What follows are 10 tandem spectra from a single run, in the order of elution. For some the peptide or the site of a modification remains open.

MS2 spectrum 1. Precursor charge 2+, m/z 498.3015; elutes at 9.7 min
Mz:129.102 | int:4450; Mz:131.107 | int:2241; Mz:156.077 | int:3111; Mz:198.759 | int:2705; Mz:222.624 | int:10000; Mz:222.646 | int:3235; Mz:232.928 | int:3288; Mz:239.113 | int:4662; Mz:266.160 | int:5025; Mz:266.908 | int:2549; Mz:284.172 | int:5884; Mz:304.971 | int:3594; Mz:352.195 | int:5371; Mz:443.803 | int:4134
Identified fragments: 284.172 is y2 | 129.102 is y1-H2O | 266.160 is y2-H2O
Possible peptides: {"KGLNSLVHK": "low, 60%", "another sequence or form": "low, 40%"}

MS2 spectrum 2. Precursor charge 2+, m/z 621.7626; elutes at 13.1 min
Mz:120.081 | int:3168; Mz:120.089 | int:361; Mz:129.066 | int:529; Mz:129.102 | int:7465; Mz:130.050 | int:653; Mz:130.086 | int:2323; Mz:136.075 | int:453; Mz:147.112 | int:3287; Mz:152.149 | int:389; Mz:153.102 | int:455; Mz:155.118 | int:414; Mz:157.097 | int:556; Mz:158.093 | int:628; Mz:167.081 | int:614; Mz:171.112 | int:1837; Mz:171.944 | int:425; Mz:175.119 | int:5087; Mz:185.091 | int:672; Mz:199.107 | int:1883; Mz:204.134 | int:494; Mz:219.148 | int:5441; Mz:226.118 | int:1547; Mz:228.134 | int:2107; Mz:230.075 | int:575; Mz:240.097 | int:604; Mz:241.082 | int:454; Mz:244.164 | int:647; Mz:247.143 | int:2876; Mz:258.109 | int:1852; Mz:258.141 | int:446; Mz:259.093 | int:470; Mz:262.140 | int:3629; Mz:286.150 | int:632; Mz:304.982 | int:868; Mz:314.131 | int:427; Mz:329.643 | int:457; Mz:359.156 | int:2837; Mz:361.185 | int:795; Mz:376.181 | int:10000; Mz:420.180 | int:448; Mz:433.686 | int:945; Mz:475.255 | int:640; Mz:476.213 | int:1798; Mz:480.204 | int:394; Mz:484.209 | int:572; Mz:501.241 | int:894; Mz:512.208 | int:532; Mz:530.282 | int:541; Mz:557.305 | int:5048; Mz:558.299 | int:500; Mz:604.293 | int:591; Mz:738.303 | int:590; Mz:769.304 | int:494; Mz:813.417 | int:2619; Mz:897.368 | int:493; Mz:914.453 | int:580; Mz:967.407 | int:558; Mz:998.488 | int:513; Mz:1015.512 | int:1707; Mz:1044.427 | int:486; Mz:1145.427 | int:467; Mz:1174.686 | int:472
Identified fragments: no assignments
Possible peptides: unknown

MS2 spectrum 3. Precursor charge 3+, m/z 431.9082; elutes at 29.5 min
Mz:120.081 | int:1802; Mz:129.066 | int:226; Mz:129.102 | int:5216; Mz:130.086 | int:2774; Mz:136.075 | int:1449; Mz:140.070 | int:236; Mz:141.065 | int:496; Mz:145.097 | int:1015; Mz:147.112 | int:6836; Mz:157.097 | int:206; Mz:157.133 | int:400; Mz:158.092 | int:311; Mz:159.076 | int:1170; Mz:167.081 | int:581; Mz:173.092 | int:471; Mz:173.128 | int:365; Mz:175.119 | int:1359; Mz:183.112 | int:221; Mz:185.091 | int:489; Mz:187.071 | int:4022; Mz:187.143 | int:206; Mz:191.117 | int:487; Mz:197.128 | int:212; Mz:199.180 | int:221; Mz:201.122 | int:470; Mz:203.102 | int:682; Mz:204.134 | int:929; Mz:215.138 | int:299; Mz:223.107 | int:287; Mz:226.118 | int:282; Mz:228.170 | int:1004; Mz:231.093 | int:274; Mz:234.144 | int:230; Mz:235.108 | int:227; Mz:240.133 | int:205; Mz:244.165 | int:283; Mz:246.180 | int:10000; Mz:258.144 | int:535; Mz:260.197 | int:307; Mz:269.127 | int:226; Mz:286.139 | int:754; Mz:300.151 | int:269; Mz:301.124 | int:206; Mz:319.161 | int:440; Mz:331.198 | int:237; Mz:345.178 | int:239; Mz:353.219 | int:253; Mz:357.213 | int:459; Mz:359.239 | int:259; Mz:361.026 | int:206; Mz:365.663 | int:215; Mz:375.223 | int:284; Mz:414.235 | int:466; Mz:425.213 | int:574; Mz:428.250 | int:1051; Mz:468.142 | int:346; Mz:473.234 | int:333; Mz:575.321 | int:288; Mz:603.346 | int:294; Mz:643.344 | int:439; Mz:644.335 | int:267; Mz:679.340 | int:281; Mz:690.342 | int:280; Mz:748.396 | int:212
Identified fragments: no assignments
Possible peptides: unassigned

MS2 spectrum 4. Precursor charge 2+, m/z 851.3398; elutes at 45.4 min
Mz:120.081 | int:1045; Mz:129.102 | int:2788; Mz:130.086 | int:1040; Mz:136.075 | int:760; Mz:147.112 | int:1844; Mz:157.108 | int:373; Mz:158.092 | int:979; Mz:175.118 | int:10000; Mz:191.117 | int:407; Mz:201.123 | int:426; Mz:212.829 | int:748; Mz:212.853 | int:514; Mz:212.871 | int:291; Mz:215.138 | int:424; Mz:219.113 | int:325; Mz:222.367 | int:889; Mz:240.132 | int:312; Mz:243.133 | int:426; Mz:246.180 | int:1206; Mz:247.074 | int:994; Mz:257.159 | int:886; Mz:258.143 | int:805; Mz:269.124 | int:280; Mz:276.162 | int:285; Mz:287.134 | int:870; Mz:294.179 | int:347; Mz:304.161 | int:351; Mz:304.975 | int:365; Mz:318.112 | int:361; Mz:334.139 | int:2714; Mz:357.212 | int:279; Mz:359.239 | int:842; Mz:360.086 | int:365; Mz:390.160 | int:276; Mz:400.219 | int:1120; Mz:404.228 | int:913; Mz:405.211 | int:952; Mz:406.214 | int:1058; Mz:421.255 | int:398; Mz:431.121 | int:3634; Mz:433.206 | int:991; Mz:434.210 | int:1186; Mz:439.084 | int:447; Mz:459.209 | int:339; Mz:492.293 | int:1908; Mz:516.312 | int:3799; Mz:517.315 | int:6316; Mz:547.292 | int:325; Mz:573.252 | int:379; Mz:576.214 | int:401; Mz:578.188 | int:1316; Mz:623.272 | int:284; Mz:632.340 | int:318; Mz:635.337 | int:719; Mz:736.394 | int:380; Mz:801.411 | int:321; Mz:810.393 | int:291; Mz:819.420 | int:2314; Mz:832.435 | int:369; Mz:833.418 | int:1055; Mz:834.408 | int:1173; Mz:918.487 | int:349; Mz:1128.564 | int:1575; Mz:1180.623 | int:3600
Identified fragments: no assignments
Possible peptides: not identified

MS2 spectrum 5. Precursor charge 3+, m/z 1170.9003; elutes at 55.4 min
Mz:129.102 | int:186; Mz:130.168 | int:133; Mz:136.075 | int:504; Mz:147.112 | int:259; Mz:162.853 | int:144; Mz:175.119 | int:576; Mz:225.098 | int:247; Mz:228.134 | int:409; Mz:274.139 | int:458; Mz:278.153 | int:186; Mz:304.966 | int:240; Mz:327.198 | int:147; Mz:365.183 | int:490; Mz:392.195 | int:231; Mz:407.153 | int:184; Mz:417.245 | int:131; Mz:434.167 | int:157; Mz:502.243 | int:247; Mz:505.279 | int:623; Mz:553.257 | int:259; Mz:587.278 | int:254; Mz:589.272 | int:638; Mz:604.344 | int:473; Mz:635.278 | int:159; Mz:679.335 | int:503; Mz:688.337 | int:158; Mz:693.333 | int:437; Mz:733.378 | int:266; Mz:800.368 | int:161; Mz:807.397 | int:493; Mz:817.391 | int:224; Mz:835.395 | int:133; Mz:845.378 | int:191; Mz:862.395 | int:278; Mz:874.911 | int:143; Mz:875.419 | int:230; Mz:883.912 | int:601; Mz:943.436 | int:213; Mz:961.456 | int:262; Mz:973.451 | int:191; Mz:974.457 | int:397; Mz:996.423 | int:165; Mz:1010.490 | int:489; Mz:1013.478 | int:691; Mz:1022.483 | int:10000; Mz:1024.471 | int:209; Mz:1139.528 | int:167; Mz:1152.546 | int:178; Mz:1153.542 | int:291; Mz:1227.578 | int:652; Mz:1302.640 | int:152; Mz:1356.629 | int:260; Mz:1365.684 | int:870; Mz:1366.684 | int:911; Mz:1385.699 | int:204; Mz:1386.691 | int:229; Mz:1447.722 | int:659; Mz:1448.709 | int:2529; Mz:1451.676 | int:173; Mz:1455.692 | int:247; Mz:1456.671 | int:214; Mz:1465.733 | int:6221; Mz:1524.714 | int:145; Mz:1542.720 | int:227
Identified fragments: no assignments
Possible peptides: no confident match

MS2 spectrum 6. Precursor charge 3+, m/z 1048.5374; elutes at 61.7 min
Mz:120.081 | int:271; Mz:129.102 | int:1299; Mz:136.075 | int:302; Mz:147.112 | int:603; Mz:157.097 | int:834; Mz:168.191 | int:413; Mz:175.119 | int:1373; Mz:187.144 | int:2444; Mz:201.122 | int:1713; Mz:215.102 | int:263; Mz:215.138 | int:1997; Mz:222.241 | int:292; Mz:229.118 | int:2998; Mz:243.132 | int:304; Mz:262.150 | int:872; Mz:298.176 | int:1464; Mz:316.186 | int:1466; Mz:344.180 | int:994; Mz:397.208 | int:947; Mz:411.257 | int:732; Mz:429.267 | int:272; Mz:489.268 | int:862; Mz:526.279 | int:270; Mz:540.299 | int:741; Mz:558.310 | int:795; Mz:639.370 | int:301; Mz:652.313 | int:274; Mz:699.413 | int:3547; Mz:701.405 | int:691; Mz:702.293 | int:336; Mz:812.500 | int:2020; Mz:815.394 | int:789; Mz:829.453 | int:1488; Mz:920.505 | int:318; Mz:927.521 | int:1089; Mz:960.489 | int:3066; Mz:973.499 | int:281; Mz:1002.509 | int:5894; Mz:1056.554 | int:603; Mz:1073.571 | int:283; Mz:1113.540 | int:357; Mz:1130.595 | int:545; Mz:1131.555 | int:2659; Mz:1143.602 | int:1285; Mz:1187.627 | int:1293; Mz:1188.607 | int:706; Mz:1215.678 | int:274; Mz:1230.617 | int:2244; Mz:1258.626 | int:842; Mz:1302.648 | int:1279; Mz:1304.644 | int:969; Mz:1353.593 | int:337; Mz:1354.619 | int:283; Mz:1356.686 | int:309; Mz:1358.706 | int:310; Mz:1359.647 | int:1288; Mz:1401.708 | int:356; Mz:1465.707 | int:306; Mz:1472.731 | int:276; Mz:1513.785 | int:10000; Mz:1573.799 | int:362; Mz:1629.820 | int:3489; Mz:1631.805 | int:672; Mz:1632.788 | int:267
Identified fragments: no assignments
Possible peptides: no confident match

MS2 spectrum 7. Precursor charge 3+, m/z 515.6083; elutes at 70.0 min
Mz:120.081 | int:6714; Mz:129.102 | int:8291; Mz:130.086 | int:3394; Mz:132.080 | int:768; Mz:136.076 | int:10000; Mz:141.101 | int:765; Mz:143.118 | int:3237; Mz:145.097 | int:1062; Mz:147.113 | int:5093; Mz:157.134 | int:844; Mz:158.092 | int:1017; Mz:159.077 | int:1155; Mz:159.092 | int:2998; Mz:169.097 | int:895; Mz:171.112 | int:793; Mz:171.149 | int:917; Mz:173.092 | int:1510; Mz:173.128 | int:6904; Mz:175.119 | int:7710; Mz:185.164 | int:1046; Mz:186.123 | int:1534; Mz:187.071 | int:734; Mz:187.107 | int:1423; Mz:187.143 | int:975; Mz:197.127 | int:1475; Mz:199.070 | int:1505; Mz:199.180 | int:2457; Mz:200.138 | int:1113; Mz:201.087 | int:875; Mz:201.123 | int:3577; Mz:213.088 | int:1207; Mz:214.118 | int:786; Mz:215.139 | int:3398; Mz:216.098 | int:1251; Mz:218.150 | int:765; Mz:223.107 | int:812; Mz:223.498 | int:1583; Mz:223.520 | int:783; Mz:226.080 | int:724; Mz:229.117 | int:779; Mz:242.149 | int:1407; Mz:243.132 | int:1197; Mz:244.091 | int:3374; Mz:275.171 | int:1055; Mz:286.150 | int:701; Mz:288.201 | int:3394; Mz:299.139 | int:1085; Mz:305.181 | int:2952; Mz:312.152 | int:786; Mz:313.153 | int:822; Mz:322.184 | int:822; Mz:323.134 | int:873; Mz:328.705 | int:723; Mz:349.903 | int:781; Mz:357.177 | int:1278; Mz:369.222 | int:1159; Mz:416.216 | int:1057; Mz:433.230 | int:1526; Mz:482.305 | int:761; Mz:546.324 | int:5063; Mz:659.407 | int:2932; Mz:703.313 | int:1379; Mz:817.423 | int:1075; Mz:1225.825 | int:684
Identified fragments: 147.113 is y1 | 218.150 is y2 | 305.181 is y3 | 546.324 is y5 | 659.407 is y6 | 244.091 is b2 | 357.177 is b3 | 129.102 is y1-H2O | 130.086 is y1-NH3 | 200.138 is y2-H2O | 201.123 is y2-NH3 | 416.216 is y4-NH3 | 226.080 is b2-H2O | 216.098 is a2
Possible peptides: {"NELEAESLLLQSAK": "very high, 98%"}
Calculated mass: 1543.8094 Da

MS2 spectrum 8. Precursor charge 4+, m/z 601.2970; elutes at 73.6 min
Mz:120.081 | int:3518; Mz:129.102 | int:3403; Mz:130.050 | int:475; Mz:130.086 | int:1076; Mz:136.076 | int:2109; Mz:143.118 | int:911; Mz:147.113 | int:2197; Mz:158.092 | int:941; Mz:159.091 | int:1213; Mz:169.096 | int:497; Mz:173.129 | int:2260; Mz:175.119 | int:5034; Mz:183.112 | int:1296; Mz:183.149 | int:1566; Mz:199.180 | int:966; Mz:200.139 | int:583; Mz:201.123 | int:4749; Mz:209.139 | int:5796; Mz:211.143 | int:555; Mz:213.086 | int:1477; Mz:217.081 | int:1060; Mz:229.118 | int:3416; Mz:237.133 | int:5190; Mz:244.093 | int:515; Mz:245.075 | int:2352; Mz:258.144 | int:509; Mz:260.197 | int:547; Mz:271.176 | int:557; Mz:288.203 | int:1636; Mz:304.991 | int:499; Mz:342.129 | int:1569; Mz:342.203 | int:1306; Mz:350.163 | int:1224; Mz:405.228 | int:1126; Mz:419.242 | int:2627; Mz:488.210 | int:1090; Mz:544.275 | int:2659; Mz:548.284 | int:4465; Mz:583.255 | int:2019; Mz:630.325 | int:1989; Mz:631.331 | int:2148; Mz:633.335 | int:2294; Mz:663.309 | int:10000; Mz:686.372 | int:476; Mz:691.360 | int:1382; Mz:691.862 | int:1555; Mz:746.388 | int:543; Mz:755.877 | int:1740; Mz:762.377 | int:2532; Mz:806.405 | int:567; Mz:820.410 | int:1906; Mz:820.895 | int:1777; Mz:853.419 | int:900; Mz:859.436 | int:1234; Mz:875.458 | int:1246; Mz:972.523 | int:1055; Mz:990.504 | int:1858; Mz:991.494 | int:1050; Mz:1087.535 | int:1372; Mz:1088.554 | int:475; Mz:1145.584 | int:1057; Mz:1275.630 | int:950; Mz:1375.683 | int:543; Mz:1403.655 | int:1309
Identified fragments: no assignments
Possible peptides: not identified

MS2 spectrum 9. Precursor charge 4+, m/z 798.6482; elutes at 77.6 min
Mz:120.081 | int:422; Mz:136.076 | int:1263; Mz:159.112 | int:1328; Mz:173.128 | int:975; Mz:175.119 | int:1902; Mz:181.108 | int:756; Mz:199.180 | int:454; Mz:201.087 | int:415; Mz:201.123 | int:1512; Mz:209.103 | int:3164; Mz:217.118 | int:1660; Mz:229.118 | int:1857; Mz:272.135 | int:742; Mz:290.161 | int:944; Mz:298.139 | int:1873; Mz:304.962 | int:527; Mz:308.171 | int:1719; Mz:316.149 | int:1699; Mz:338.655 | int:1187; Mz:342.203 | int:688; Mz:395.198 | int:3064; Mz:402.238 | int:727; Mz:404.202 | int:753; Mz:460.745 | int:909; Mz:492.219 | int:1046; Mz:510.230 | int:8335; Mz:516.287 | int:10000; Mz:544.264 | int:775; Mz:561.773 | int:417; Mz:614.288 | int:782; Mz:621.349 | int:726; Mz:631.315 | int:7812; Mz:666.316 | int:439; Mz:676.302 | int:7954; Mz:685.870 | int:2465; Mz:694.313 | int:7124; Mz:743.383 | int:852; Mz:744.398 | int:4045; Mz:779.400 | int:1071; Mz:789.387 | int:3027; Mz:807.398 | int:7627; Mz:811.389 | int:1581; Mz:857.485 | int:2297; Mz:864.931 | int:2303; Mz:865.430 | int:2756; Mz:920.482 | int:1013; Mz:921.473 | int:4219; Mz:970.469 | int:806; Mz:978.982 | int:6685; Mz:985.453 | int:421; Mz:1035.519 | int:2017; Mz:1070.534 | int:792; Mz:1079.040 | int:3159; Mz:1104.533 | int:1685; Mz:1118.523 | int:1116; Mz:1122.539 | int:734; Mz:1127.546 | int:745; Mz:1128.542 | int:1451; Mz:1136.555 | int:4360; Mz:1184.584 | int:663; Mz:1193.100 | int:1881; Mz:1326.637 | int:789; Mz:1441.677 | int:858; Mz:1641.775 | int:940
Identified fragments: no assignments
Possible peptides: no peptide assigned

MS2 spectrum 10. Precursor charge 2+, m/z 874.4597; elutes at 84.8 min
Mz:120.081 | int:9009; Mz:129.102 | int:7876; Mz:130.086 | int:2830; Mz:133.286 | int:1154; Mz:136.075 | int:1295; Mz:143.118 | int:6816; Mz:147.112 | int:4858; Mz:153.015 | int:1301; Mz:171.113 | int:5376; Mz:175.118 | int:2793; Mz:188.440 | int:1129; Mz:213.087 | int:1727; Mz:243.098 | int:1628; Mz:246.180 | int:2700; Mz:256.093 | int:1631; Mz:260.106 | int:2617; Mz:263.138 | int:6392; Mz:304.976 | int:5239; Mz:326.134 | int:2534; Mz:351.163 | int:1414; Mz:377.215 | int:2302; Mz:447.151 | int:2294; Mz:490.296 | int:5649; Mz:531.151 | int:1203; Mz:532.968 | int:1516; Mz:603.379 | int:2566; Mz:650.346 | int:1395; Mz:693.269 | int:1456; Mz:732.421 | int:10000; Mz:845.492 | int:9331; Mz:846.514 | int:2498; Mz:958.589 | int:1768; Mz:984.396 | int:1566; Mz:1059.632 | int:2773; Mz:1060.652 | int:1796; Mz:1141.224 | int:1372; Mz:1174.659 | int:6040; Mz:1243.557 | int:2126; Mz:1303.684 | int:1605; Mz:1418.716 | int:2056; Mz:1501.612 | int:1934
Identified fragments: no assignments
Possible peptides: unknown

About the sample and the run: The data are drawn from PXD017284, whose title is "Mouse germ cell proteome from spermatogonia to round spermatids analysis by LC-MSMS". The sample was taken from Mus musculus. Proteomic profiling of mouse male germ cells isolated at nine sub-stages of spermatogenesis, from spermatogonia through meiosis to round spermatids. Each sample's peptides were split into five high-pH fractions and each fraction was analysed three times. Recorded for this sample: material: male germ cells; time: round spermatids; fraction: fraction 1. The protein sample was treated with trypsin for digestion. Spectra were acquired by HCD fragmentation; the instrument was Q Exactive HF.